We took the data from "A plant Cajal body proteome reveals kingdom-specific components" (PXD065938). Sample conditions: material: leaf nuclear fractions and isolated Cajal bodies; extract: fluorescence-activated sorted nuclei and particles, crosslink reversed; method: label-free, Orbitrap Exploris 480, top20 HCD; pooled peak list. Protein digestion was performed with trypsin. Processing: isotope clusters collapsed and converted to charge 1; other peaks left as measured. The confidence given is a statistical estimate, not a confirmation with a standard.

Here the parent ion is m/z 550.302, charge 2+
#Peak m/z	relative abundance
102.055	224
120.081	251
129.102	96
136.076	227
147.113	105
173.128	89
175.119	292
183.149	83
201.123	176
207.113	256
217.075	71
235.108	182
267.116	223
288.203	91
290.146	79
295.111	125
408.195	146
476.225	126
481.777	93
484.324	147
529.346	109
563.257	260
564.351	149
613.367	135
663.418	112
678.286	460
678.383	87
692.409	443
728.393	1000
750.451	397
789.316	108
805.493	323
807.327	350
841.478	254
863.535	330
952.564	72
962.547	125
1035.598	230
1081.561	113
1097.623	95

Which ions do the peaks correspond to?
  175.119 y1
  288.203 y2
  529.346 y4
  692.409 y5
  805.493 y6
  952.564 y7
  295.111 b2
  408.195 b3
  267.116 a2
  120.081 imm F
  136.076 imm Y

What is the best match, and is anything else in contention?
M[+15.9949]FLYQILR
How sure: confident, 99%

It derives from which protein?
cyclin-dependent kinase (LOC104236028, A0A1U7XMJ8, Nicotiana sylvestris), residues 106 to 113; the same sequence is also encoded elsewhere (other genes: 4).